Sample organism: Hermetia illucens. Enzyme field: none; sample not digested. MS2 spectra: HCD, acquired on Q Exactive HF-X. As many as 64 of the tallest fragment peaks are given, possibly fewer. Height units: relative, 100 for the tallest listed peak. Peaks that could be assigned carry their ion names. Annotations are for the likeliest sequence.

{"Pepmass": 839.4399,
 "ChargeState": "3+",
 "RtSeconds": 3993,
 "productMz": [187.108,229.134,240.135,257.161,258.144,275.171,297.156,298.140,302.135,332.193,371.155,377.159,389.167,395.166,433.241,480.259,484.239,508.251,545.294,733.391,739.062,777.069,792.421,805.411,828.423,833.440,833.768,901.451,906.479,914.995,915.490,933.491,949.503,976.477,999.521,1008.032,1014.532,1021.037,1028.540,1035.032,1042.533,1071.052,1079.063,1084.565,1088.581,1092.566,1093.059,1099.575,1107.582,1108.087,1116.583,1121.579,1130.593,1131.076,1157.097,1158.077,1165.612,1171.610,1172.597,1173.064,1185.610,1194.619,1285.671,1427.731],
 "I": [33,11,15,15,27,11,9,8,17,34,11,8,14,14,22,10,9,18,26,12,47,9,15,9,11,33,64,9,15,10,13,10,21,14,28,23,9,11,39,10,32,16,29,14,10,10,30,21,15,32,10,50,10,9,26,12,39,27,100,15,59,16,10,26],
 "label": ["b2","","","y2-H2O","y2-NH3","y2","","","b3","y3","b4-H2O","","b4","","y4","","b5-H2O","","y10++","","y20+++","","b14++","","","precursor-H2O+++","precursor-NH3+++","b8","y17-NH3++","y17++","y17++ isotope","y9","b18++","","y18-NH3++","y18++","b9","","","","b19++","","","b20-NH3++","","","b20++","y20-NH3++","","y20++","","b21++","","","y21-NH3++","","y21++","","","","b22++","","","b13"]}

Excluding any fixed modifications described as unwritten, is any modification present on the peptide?
No, there is none to report.

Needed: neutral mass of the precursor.
2515.298 Da, the result of (m/z minus 1.00728) times 3.

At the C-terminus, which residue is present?
The residue is lysine (K).

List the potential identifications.
SVDSLWGRLQGLDRVGTGWTGQK
Confidence: confident